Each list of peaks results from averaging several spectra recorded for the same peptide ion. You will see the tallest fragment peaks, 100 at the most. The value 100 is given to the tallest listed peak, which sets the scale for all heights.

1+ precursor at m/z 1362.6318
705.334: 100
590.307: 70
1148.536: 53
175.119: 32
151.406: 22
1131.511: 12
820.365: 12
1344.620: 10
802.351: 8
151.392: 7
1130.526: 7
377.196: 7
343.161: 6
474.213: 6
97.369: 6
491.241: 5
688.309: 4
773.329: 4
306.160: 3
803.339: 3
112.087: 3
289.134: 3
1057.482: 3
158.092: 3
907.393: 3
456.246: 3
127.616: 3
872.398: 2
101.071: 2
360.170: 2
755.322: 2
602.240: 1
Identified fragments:
- 175.119: y(1) +R
- 306.160: y(2) +M
- 377.196: y(3) +A
- 491.241: y(4) +N
- 590.307: y(5) +V
- 705.334: y(6) +D
- 820.365: y(7) +N(+0.98)
- 907.393: y(8) +S
- 1148.536: y(10) +QL
- 343.161: b(3) +VDQ
- 456.246: b(4) +L
- 773.329: b(7) +SN(+0.98)D
- 872.398: b(8) +V
- 1057.482: b(10) +NA
- 688.309: y(6)-17
- 802.351: y(7)-18
- 803.339: y(7)-17
- 1130.526: y(10)-18
- 1131.511: y(10)-17
- 755.322: b(7)-18
- 1344.620: prec-18
- 101.071: imm(Q)
- 112.087: imm(R-17)
Proposed peptide: VDQLSN(+0.98)DVNAMR (0.99)
Formula: C54H91N17O22S
Protein: Major outer membrane lipoprotein Lpp (lpp, P69776)
Protein positions: 41-52
Organism: Escherichia coli
Order not fixed by the main ion series: V1-D2

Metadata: The analysed material came from Escherichia coli. Frag. method: HCD.